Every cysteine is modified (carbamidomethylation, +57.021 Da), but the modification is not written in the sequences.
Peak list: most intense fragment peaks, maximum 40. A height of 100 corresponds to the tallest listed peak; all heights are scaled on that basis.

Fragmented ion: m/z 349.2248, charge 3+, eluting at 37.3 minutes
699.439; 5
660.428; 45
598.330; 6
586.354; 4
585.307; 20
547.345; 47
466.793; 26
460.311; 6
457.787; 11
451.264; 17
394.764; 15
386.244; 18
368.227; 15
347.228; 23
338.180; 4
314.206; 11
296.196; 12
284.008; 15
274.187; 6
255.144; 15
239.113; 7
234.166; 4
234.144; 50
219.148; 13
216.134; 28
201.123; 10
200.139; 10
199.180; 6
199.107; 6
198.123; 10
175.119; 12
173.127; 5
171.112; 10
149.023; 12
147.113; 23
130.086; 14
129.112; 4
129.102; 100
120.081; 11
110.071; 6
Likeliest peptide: LGSKISLISK
Estimated probability: 50%
Alternatives: IGSKISLISK 50%
Peak assignments, taking the likeliest candidate: 147.113 y1 +K; 234.144 y2 +S; 347.228 y3 +I; 460.311 y4 +L; 547.345 y5 +S; 660.428 y6 +I; 394.764 y7^2+ +K; 466.793 y9^2+ +GS; 171.112 b2 +LG; 586.354 b6; 699.439 b7 +L; 129.102 y1-H2O; 130.086 y1-NH3; 216.134 y2-H2O; 457.787 y9-H2O^2+; 368.227 b4-H2O; 173.127 int(IS-CO); 201.123 int(IS); 296.196 int(ISL-H2O); 314.206 int(ISL)

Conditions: Taxon: Homo sapiens. Ions fragmented via HCD.